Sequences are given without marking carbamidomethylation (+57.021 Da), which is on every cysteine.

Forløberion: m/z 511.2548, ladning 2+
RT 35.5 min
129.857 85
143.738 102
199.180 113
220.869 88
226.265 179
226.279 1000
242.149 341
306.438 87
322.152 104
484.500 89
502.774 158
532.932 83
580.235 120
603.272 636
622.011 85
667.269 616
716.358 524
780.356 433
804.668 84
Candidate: AGIISEEM[+15.9949]R (confidence 0.98)
Modifications: oxidation on M8
Error: +4.0 ppm
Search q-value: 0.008
Protein match: Uncharacterized protein (CHLRE_05g240850v5, A8J841)
Residues: 174-182
Residues whose order the peaks leave open: A1-I3, M8-R9
Interpreted peaks: 242.149: b3, 322.152: y2, 580.235: y4, 603.272: y5-CH4SO, 667.269: y5, 716.358: y6-CH4SO, 780.356: y6

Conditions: Species listed for the study: Synechocystis sp. PCC 6803 and Chlamydomonas reinhardtii. Enzyme used for proteolysis: trypsin. Spectra were acquired by HCD fragmentation.